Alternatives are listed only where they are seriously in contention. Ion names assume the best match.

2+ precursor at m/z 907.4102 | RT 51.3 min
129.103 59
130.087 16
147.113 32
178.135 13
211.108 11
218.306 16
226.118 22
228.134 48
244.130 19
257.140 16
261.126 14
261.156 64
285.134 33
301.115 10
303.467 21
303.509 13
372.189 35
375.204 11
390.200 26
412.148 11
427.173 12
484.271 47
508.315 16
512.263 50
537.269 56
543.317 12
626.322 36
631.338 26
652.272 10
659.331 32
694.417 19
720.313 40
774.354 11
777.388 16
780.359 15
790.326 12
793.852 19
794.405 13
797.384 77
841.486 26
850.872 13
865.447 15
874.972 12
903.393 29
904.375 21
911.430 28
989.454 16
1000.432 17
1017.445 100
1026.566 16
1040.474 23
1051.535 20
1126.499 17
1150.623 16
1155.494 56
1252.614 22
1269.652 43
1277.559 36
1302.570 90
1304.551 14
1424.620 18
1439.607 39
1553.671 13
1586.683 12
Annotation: b8 (1017.45), y10 (1302.57), y6 (797.38), y2 (261.16), y1-H2O (129.10), y4 (537.27), y9 (1155.49), b4 (512.26), b2 (228.13), a4 (484.27), y11++ (720.31), y11 (1439.61), b10 (1277.56), y3-H2O (372.19), internal-FH (285.13), y1 (147.11), b5 (659.33), b7 (903.39), y7 (911.43), y3 (390.20), a5 (631.34), y8 (1040.47), y12++ (793.85), y2-NH3 (244.13), b11 (1424.62), b8-NH3 (1000.43), internal-FH-CO (257.14), a8 (989.45), y1-NH3 (130.09), y6-NH3 (780.36), internal-PY (261.13), b12 (1553.67), y13++ (850.87), y12 (1586.68), b2-NH3 (211.11), b6 (774.35), b3 (375.20)
Proposed peptide: INFHFDENPYFENK
Est. probability: 99%
Mods: none
Elemental formula: C85H112N20O25
Error: -2.7 ppm
Share of listed intensity explained: 72%
Backbone bonds with an ion: 12 of 13
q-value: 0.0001
Source protein: Protein SET (Set, P53997)
Protein's organism: Drosophila melanogaster
Precursor neutral mass: 1812.806 Da

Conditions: Organism(s): Drosophila melanogaster. Conditions of this sample: material: cultured cells; medium: Schneider's Drosophila medium; time: 48 h. Digestion of the proteins employed trypsin. Which instrument and fragmentation? Q Exactive HF and HCD.